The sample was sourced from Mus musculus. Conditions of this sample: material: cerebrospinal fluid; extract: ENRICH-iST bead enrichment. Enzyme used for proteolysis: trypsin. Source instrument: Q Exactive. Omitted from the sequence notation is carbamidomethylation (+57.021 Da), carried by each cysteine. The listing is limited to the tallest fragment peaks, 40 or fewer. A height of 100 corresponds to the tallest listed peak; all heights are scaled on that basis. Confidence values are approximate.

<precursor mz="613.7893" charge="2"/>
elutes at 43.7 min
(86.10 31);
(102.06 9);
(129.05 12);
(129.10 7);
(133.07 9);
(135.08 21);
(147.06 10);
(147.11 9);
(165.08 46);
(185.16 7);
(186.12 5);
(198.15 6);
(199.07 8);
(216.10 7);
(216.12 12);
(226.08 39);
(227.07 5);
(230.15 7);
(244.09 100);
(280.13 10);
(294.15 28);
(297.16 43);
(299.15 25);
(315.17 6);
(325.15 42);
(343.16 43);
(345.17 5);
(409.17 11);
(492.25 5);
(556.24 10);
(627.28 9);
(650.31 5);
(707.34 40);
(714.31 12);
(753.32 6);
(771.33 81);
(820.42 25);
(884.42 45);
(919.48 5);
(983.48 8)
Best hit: ENVLGSAFDM(ox)K [very high]
Modified residues: oxidation on M10
Theoretical neutral mass: 1225.5649 Da
Explained intensity: 74%
Protein match: Platelet-activating factor acetylhydrolase (Pla2g7, Q60963)
Location: 245-255
Precursor neutral mass: 1225.564 Da
Peak labels: 86.10 is L/I immonium, 102.06 is a1, 129.10 is y1-H2O, 147.11 is y1, 216.10 is a2, 226.08 is b2-H2O, 227.07 is b2-NH3, 230.15 is y2-CH4SO, 244.09 is b2, 294.15 is y2, 315.17 is a3, 325.15 is b3-H2O, 343.16 is b3, 345.17 is y3-CH4SO, 409.17 is y3, 492.25 is y9 2+, 556.24 is y4, 627.28 is y5, 650.31 is y6-CH4SO, 707.34 is y7-CH4SO, 714.31 is y6, 753.32 is y7-H2O, 771.33 is y7, 820.42 is y8-CH4SO, 884.42 is y8, 919.48 is y9-CH4SO, 983.48 is y9